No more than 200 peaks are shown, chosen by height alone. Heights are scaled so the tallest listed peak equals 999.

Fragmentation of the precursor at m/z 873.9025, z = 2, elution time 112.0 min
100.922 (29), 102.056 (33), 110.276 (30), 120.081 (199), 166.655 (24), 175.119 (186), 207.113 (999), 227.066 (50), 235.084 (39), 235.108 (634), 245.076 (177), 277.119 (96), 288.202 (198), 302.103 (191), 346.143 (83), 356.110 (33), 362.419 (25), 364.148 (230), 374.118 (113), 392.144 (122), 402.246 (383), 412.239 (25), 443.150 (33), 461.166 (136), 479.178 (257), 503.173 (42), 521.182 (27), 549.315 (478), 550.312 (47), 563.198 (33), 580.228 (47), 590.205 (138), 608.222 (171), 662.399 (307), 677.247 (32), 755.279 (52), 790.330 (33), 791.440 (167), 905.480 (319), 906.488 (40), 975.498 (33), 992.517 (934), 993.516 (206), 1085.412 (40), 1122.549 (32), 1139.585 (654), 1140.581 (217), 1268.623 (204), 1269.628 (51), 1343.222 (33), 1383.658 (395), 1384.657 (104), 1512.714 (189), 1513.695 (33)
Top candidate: SFEDEFSNELFNLR (prob. 0.99)
Modifications: none
Monoisotopic mass: 1745.7897 Da
Precursor error: +0.4 ppm
Explained intensity: 92%
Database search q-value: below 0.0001
From protein: Peptidyl-prolyl cis-trans isomerase (BSQ49_08180, A0A3S6QV64)
Residues whose order the peaks leave open: S1-F2
Ions assigned:
102.056 imm. E
120.081 imm. F
175.119 y1
207.113 a2
227.066 int ED-H2O
235.108 b2
245.076 int ED
277.119 int FE
288.202 y2
346.143 b3-H2O
356.110 int EDE-H2O
364.148 b3
374.118 int EDE
392.144 int FED
402.246 y3
461.166 b4-H2O
479.178 b4
549.315 y4
580.228 a5
590.205 b5-H2O
608.222 b5
662.399 y5
791.440 y6
905.480 y7
906.488 y7 13C
975.498 y8-NH3
992.517 y8
993.516 y8 13C
1085.412 b9
1122.549 y9-NH3
1139.585 y9
1140.581 y9 13C
1268.623 y10
1269.628 y10 13C
1383.658 y11
1384.657 y11 13C
1512.714 y12

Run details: The sample: organism: Liquorilactobacillus hordei; strain: TMW 1.1822; material: whole culture cells; treatment: none (single culture); time: 10 hour; medium: water kefir medium. Digestion was done with trypsin. Instrument: Q Exactive HF, HCD.